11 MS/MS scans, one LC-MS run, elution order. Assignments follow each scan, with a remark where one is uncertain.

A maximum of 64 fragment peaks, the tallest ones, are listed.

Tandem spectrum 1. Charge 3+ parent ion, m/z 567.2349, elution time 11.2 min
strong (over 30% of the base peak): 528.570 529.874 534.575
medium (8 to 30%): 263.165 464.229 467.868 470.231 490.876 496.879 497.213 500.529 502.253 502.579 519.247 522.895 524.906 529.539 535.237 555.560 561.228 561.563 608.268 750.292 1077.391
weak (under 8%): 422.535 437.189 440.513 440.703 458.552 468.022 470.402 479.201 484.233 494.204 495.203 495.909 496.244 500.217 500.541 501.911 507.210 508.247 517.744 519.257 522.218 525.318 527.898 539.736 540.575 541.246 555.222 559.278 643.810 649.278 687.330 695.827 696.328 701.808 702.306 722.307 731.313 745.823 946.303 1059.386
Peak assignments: [(525.32, "y4"), (263.17, "y4++"), (440.70, "y7++"), (750.29, "y12++"), (500.53, "y12+++"), (529.54, "y13+++"), (539.74, "y9-H3PO4++"), (608.27, "y10-H3PO4++"), (722.31, "b7-H3PO4"), (1077.39, "b10-H3PO4"), (534.58, "p-H3PO4+++"), (561.23, "p-H2O+++"), (561.56, "p-NH3+++"), (529.87, "y13+++ M+1")]
Potential peptides:
#1 LSGEHS(ph)ESST(ph)PRPR (40%)
#2 LSGEHS(ph)ES(ph)STPRPR (15%)
#3 LSGEHS(ph)ESS(ph)TPRPR (10%)
#4 LSGEHSES(ph)ST(ph)PRPR (10%)
The fragments leave the site open.

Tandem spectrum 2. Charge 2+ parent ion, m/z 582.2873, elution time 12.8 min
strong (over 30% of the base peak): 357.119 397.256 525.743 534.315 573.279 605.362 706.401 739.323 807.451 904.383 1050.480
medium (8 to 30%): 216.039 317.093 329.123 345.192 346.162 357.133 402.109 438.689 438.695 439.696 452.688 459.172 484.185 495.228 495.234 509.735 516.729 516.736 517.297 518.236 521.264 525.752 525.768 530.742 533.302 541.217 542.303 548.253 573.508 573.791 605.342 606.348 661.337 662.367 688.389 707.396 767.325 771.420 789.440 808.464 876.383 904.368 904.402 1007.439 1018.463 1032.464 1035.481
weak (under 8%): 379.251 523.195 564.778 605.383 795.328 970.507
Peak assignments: [(397.26, "y3"), (534.32, "y4"), (605.34, "y5"), (706.40, "y6"), (807.45, "y7"), (1050.48, "y8"), (525.74, "y8++"), (357.12, "b2"), (767.33, "b6"), (904.37, "b7"), (452.69, "b7++"), (517.30, "y4-NH3"), (688.39, "y6-H2O"), (345.19, "y6-NH3++"), (789.44, "y7-H2O"), (1032.46, "y8-H2O"), (516.74, "y8-H2O++"), (329.12, "a2"), (739.32, "a6"), (876.38, "a7"), (533.30, "p-H3PO4++"), (573.28, "p-H2O++"), (346.16, "int AHH")]
Potential peptides:
#1 LY(ph)TTAHHLK (99%)
Modifications: phosphorylation on Y2
Elemental formula: C50H79N14O16P
Cleavages seen: 7 of 8
Order not fixed by the main ion series: L8-K9

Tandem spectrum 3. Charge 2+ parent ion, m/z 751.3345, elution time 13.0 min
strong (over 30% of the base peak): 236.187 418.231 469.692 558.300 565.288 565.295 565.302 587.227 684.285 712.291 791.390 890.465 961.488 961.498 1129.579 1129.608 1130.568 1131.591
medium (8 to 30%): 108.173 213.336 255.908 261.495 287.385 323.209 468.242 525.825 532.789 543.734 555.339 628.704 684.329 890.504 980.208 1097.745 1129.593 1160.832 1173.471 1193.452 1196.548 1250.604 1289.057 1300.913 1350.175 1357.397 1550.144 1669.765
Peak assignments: [(791.39, "y7"), (890.47, "y8"), (961.50, "y9"), (1129.58, "y11"), (565.30, "y11++")]
Potential peptides:
#1 Y(ph)EPAAVSEQGDKK (90%)
Modifications: phosphorylation on Y1
Elemental formula: C61H97N16O26P
Cleavages seen: 4 of 12
Order not fixed by the main ion series: Y1-E2, P3-A4, S7-K13

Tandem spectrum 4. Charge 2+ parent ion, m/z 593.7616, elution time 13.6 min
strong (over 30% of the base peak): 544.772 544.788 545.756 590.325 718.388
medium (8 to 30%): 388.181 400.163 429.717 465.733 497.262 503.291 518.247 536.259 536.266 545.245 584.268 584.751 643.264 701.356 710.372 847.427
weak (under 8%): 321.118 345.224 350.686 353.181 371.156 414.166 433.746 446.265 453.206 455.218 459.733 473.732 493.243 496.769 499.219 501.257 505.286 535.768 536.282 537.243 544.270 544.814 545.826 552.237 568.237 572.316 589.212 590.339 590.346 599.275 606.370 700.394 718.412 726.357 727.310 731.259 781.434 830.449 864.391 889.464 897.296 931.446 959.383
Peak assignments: [(345.22, "y3"), (446.27, "y4"), (503.29, "y5"), (590.33, "y6"), (718.39, "y7"), (847.43, "y8"), (572.32, "y6-H2O"), (701.36, "y7-NH3"), (350.69, "y7-H2O++"), (465.73, "y9-H3PO4++"), (501.26, "y10-H3PO4++"), (371.16, "b4-H3PO4"), (499.22, "b5-H3PO4"), (643.26, "b7-H3PO4"), (544.77, "p-H3PO4++"), (584.75, "p-H2O++")]
Potential peptides:
#1 SAT(ph)EQSGTGIR (65%)
#2 S(ph)ATEQSGTGIR (35%)
The fragments leave the site open.

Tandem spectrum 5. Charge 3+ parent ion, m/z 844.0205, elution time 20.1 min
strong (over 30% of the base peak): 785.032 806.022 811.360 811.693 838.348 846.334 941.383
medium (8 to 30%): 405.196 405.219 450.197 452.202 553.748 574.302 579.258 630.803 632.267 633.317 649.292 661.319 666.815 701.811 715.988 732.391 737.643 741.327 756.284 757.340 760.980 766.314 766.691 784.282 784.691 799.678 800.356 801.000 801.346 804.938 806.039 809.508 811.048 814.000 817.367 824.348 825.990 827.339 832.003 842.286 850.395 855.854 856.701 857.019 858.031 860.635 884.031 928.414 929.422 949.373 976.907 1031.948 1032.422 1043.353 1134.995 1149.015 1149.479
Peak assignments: [(405.20, "y3"), (633.32, "y5"), (732.39, "y6"), (941.38, "y16++"), (976.91, "y17++"), (450.20, "b4"), (649.29, "b6"), (949.37, "b17++"), (846.33, "y14-H2O++"), (1032.42, "y18-NH3++"), (632.27, "b6-NH3"), (630.80, "b12-H3PO4++"), (811.36, "p-H3PO4+++"), (838.35, "p-NH3+++"), (811.69, "p-H3PO4+++ M+1")]
Potential peptides:
#1 FSSQQAATKQS(ph)NAS(ph)SDVEVEEK (35%)
#2 FSSQQAATKQS(ph)NASS(ph)DVEVEEK (25%)
#3 FSSQQAAT(ph)KQSNAS(ph)SDVEVEEK (10%)
#4 FSSQQAATKQSNAS(ph)S(ph)DVEVEEK (10%)
The fragments leave the site open.

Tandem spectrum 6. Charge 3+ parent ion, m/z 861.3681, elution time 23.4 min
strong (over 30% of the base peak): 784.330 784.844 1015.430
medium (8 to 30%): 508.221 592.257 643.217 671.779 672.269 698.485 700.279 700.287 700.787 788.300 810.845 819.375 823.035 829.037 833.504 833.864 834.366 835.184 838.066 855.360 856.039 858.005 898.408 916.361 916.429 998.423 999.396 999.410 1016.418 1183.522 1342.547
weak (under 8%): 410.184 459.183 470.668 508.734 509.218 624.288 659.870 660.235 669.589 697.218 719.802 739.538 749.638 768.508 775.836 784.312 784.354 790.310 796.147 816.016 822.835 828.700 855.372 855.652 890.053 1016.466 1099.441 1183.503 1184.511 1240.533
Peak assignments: [(819.38, "y7"), (410.18, "y7++"), (1342.55, "y12"), (671.78, "y12++"), (700.29, "y13++"), (784.33, "y15++"), (833.86, "y16++"), (660.24, "b6"), (788.30, "b7"), (916.36, "b8"), (1015.43, "b9"), (1183.52, "b11"), (1240.53, "b12"), (643.22, "b6-NH3"), (828.70, "p-H3PO4+++"), (855.36, "p-H2O+++"), (700.79, "y13++ M+1"), (829.04, "p-H3PO4+++ M+1"), (834.37, "y16++ M+1")]
Potential peptides:
#1 QENC(cam)GAQQVPAGPGTST(ph)PPSS(ph)PVR (40%)
#2 QENC(cam)GAQQVPAGPGTS(ph)TPPSS(ph)PVR (25%)
#3 QENC(cam)GAQQVPAGPGTST(ph)PPS(ph)SPVR (10%)
#4 QENC(cam)GAQQVPAGPGT(ph)STPPSS(ph)PVR (10%)
The fragments leave the site open.

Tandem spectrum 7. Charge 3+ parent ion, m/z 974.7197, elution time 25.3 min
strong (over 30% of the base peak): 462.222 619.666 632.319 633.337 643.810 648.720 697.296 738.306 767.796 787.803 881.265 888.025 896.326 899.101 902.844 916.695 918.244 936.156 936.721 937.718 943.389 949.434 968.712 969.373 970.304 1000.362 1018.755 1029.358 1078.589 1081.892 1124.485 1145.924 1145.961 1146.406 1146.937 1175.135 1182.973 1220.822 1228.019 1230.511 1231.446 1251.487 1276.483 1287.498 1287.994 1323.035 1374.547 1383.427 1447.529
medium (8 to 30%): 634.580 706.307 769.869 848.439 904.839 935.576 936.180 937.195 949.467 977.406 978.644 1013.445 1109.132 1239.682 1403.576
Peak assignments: [(632.32, "y5"), (949.43, "y8"), (1447.53, "y12"), (767.80, "y13++"), (1287.50, "y23++"), (1374.55, "y25++"), (916.70, "y25+++"), (462.22, "b5"), (738.31, "b15++"), (1145.92, "b22++"), (1029.36, "b20-NH3++"), (968.71, "p-H2O+++"), (1287.99, "y23++ M+1")]
Potential peptides:
#1 SSSSLGS(ph)GSSRDSISSDS(ph)ETSEPLSC(cam)R (10%)
#2 SSSSLGS(ph)GSSRDSISS(ph)DSETSEPLSC(cam)R (10%)
#3 SSSSLGSGSSRDS(ph)ISSDS(ph)ETSEPLSC(cam)R (5%)
The fragments leave the site open.

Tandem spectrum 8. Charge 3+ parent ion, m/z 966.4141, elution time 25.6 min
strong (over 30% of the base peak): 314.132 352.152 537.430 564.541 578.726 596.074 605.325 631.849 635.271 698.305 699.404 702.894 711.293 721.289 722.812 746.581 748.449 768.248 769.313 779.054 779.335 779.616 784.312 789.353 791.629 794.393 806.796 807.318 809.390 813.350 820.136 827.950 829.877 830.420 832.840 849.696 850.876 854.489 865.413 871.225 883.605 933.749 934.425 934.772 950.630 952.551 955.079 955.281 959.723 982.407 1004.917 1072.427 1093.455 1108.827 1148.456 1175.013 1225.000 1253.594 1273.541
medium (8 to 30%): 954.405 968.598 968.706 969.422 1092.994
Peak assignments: [(605.33, "y5"), (813.35, "y14++"), (1225.00, "y22++"), (1273.54, "y23++"), (352.15, "b3"), (578.73, "y10-H2O++"), (1004.92, "y18-H2O++"), (789.35, "b15-H2O++"), (933.75, "p-H3PO4+++")]
Potential peptides:
#1 YSTPTYTGGQSESHVQS(ph)ASEDTVTER (30%)
#2 YSTPTYTGGQSESHVQSAS(ph)EDTVTER (25%)
#3 YSTPTY(ph)TGGQSESHVQSASEDTVTER (5%)
The fragments leave the site open.

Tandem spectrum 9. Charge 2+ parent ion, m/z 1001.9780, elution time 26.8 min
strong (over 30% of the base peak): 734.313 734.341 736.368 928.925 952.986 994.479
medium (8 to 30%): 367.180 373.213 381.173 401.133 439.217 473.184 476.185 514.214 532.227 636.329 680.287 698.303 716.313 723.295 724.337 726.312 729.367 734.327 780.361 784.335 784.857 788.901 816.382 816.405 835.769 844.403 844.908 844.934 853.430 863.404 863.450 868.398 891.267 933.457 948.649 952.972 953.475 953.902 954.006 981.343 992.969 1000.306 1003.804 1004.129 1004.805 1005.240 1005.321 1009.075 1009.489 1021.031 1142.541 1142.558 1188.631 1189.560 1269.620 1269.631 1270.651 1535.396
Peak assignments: [(373.21, "y3"), (734.31, "y6"), (933.46, "y8"), (736.37, "y14++"), (844.40, "y16++"), (532.23, "b5"), (716.31, "b7"), (1269.63, "b13"), (928.93, "b18++"), (636.33, "y6-H3PO4"), (1269.62, "y12-H2O"), (514.21, "b5-H2O"), (698.30, "b7-H2O"), (952.99, "p-H3PO4++"), (992.97, "p-H2O++"), (844.91, "y16++ M+1")]
Potential peptides:
#1 SLDSEPSVPSAAKPPS(ph)PEK (90%)
Modifications: phosphorylation on S16
Elemental formula: C83H136N21O34P
Cleavages seen: 7 of 18
Order not fixed by the main ion series: S1-D3, S4-E5, P6-S7, V8-A11, A12-K13, P14-S16, P17-E18

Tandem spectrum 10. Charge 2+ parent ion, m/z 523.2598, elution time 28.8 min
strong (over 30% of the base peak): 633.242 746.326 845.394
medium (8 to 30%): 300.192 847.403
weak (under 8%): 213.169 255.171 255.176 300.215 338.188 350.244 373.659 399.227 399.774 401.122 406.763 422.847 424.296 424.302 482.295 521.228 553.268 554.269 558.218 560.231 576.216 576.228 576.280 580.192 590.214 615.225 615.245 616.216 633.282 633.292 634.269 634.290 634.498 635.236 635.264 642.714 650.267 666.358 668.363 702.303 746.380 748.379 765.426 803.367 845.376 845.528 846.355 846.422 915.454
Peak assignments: [(576.22, "y4"), (633.24, "y5"), (746.33, "y6"), (845.39, "y7"), (300.19, "b3"), (401.12, "y2-NH3"), (615.23, "y5-H2O"), (616.22, "y5-NH3")]
Potential peptides:
#1 SLVLGGTY(ph)R (99%)
Modifications: phosphorylation on Y8
Elemental formula: C43H73N12O16P
Cleavages seen: 4 of 8
Order not fixed by the main ion series: S1-L2, G6-R9

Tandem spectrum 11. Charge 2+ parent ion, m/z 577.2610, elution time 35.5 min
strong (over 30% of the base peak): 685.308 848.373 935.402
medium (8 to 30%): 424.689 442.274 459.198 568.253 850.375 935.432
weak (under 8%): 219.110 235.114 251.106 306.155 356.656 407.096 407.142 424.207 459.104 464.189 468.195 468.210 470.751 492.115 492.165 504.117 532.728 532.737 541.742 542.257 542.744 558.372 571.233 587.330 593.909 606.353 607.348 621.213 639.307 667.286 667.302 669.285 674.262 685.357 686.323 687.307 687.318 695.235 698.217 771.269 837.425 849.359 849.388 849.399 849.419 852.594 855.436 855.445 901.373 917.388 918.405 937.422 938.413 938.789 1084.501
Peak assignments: [(442.27, "y4"), (685.31, "y5"), (848.37, "y6"), (424.69, "y6++"), (935.40, "y7"), (468.21, "y7++"), (541.74, "y8++"), (219.11, "b2"), (917.39, "y7-H2O"), (459.20, "y7-H2O++"), (532.74, "y8-H2O++"), (568.25, "p-H2O++")]
Potential peptides:
#1 AFSYY(ph)GPLR (98%)
Modifications: phosphorylation on Y5
Elemental formula: C52H73N12O16P
Cleavages seen: 5 of 8
Order not fixed by the main ion series: G6-R9

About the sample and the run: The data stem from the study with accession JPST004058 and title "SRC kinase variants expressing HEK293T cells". Taxon: Homo sapiens. Digested with trypsin.